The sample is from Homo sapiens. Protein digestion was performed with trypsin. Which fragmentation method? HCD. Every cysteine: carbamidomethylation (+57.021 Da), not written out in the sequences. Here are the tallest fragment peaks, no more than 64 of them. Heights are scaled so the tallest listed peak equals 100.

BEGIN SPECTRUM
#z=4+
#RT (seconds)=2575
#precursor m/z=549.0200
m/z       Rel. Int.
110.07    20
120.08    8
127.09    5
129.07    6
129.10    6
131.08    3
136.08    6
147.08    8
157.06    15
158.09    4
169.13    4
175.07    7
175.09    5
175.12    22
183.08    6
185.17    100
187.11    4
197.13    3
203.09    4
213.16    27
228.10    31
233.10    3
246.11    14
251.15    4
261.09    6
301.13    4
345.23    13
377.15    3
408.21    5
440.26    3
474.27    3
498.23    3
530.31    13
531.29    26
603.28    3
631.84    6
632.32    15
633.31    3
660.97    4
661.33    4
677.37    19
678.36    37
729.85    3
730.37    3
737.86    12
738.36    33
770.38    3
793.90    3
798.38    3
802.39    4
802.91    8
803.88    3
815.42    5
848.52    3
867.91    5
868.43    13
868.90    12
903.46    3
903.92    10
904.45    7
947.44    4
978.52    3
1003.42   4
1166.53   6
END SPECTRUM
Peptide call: IVSSAMEPDREYHFGQ[Deamidated]AVR
Estimated confidence: 90%
Mods: deamidation on Q16
Chemical formula: C95H145N27O31S
Observed mass: 2192.051 Da
Stretches of unproven order: I1-V2, A5-E7, P8-D9, R10-Y12, A17-V18
Identified fragments: 110.07 [H immonium]; 120.08 [F immonium]; 136.08 [Y immonium]; 147.08 [int SS-CO]; 157.06 [int SS-H2O]; 158.09 [y1-NH3]; 175.07 [int SS]; 175.09 [int AM-CO]; 175.12 [y1]; 185.17 [a2]; 187.11 [int VS]; 203.09 [int AM]; 213.16 [b2]; 228.10 [int SSA-H2O]; 233.10 [int ME-CO]; 246.11 [int SSA]; 261.09 [int ME]; 301.13 [int YH]; 345.23 [y3]; 377.15 [int SSAM]; 408.21 [y7 2+]; 474.27 [y4]; 498.23 [int EPDR]; 531.29 [y5]; 632.32 [y10 2+]; 660.97 [y17 3+]; 678.36 [y6]; 729.85 [y12-NH3 2+]; 738.36 [y12 2+]; 815.42 [y7]; 903.92 [y15 2+]; 947.44 [y16 2+]